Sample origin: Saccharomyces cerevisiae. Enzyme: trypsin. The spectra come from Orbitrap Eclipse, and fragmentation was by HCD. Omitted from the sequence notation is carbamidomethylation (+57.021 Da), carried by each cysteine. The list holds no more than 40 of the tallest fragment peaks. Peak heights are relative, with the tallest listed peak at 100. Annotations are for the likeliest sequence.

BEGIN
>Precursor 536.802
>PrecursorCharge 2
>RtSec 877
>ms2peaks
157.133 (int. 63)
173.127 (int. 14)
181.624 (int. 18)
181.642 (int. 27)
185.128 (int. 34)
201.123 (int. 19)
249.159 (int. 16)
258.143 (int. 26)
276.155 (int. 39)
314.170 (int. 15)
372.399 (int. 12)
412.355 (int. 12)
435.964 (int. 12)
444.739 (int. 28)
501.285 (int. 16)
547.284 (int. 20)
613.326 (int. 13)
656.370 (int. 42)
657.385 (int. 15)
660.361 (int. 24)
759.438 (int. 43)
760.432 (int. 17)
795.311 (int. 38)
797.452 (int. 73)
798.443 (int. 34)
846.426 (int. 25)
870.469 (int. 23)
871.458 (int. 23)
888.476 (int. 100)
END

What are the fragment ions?
ion	m/z
y(2) +EK	276.155
y(4) +RD	547.284
y(5) +I	660.361
y(6) +V	759.438
y(7) +E	888.476
y(7)^2	444.739
y(8)^2 +L	501.285
b(2) +AL	185.128
b(3) +E	314.170
b(7)	797.452
y(2)-H2O	258.143
y(7)-H2O	870.469
y(7)-NH3	871.458
a(2)	157.133

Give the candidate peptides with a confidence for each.
ALEVIRDEK - confident

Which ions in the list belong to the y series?
y2, y4, y5, y6, y7 and y8.

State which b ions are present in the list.
b2, b3 and b7.

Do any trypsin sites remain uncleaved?
Yes, 1: after R6.

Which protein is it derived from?
Ornithine aminotransferase (CAR2, P07991), residues 316 to 324.